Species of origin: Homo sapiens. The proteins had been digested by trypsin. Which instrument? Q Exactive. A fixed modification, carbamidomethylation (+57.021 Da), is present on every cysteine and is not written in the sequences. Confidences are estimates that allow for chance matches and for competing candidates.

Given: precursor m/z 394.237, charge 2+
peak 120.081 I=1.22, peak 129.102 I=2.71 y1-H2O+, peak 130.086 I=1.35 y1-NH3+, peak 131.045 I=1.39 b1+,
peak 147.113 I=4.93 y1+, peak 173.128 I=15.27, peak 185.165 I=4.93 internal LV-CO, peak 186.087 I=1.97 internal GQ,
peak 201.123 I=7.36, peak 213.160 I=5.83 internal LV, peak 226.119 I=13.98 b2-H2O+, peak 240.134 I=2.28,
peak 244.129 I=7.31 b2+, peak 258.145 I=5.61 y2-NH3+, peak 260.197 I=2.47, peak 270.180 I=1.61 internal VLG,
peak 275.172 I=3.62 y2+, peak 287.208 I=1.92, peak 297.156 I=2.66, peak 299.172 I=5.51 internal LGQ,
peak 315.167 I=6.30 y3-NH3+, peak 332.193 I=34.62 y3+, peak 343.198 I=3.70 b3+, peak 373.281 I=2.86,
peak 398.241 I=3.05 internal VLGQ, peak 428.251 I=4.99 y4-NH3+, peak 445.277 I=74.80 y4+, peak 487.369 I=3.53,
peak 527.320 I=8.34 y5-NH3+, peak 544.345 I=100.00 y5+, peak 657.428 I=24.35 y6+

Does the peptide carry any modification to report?
Yes. To report: carbamylation on the N-terminus.

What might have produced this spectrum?
#1 [Carbamyl]-SLVLGQK | 85%
#2 other | 15%

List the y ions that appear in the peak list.
y1, y2, y3, y4, y5 and y6.

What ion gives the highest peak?
That peak, m/z 544.345, is y5+: the last 5 residues (VLGQK), charge 1+.